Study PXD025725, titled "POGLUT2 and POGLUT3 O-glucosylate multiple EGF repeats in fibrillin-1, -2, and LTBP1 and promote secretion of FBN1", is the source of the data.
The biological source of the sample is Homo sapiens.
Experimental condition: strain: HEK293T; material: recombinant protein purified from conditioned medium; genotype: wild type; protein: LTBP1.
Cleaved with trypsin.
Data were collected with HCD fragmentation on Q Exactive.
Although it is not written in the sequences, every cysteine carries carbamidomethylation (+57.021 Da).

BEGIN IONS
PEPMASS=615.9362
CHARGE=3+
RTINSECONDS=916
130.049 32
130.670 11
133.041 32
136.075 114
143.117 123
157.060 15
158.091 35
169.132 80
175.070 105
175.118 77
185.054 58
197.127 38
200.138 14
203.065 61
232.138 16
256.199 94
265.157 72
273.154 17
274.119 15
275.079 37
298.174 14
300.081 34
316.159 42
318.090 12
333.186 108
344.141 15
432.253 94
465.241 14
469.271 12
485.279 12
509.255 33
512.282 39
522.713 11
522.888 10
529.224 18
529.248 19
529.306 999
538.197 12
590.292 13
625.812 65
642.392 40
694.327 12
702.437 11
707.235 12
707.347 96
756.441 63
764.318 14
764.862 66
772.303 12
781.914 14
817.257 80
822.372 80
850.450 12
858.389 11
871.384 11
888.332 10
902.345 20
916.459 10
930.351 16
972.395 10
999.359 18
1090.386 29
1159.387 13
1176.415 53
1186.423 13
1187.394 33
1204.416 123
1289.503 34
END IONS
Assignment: no peptide assigned
Measured neutral mass: 1844.787 Da